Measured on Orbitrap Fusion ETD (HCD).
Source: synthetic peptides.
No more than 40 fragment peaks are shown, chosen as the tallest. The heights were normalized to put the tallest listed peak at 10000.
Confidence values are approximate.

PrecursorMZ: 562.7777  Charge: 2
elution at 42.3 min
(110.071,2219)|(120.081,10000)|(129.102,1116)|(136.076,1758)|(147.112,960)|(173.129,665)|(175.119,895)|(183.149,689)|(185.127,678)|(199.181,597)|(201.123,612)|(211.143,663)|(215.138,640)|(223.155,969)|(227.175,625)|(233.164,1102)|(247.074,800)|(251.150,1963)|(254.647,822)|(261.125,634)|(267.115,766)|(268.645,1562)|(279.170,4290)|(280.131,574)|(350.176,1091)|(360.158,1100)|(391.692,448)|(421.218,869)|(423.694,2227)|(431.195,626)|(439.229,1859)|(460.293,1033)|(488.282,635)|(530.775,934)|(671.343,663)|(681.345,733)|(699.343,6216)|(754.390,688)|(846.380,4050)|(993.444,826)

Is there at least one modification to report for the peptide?
Yes; oxidation on M7.

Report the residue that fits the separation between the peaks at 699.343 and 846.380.
The residue matching the gap of 147.037 is methionine (M) with oxidation, residue mass 147.035.

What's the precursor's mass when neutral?
Neutral mass = 2 × (m/z − 1.00728) = 1123.541 Da.

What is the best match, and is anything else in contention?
{"HISTPYM[+15.9949]FL": "firm, 98%"}

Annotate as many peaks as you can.
* 110.071 = immonium H
* 120.081 = immonium F
* 136.076 = immonium Y
* 173.129 = internal-IS-CO
* 201.123 = internal-IS
* 223.155 = a2
* 251.150 = b2
* 261.125 = internal-PY
* 268.645 = b5(2+)
* 279.170 = y2
* 350.176 = b6(2+)
* 421.218 = b4-H2O
* 423.694 = b7(2+)
* 439.229 = b4
* 530.775 = parent-CH4SO(2+)
* 671.343 = a6
* 699.343 = b6
* 846.380 = b7
* 993.444 = b8

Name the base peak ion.
m/z 120.081 is due to immonium F, that is, the immonium ion of phenylalanine.

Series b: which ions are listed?
b2, b4, b5, b6, b7 and b8.

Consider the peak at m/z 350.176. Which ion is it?
m/z 350.176 is identified as b6(2+), representing the first 6 residues (HISTPY), charge 2+.